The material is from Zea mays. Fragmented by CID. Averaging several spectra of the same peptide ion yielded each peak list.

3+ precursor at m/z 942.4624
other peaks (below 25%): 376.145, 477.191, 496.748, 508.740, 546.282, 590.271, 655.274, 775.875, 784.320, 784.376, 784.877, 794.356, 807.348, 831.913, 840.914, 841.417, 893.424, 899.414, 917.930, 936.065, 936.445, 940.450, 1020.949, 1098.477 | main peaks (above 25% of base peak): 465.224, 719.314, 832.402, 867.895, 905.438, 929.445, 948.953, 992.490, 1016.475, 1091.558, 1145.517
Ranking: {"IHTPTDEVVVPYDTLESPPEGTEATK": 0.90}
Modified residues: none | Chemical formula: C124H193N29O46 | Residues the ladder does not order: I1-E7, P11-T14, P18-K26
Fragment ions: int(PYD) = 376.145, y9++ = 465.224, int(PYDT) = 477.191, b9++ = 496.748, y10++ = 508.740, b10++ = 546.282, int(PYDTL) = 590.271, int(PYDTLE) = 719.314, b14++ = 784.376, b14++ isotope = 784.877, b7 = 794.356, b15-H2O++ = 831.913, b15-H2O++ isotope = 832.402, b15++ = 840.914, b15++ isotope = 841.417, y16++ = 867.895, b8 = 893.424, b16++ = 905.438, y9 = 929.445, prec-H2O+++ = 936.445, b17++ = 948.953, b9 = 992.490, y10 = 1016.475, b10 = 1091.558, y11 = 1145.517